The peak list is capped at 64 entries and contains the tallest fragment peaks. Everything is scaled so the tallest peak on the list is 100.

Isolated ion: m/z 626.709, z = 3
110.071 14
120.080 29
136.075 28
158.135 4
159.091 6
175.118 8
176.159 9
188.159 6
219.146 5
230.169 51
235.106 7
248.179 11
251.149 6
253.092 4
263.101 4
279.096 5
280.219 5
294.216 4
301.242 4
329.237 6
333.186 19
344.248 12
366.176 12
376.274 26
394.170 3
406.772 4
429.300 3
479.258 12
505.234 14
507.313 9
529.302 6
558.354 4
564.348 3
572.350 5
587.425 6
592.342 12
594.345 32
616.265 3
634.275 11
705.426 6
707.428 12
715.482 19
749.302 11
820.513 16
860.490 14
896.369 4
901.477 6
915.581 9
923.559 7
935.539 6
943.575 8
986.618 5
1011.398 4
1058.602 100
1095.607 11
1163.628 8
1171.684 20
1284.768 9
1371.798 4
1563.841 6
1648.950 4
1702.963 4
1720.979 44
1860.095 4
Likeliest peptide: [+229.1629]-K[+229.1629]QPMDLLSMK[+229.1629], 99%
Calculated monoisotopic mass: 1877.1087 Da
Backbone bonds with an ion: 9 of 9
Observed mass: 1877.105 Da
Interpreted peaks: 376.274 (y1 +K[+229.1629]), 507.313 (y2 +M), 594.345 (y3 +S), 707.428 (y4 +L), 820.513 (y5 +L), 935.539 (y6 +D), 1163.628 (y8 +PM), 587.425 (b1 +[+229.1629]-K[+229.1629]), 294.216 (b1++), 715.482 (b2 +Q), 406.772 (b3++ +P), 943.575 (b4 +M), 1058.602 (b5 +D), 1171.684 (b6 +L), 1284.768 (b7 +L), 1371.798 (b8 +S), 915.581 (a4), 230.169 (tag ion)

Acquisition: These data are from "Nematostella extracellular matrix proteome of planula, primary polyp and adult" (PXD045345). The sample was prepared from Nematostella vectensis. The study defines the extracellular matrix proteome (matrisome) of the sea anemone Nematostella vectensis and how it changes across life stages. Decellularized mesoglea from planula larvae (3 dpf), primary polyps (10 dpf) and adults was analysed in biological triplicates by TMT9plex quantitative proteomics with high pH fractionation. Conditions of this sample: material: decellularized mesoglea (extracellular matrix). Enzymatic digestion was performed using trypsin. Analysis was carried out on Q Exactive.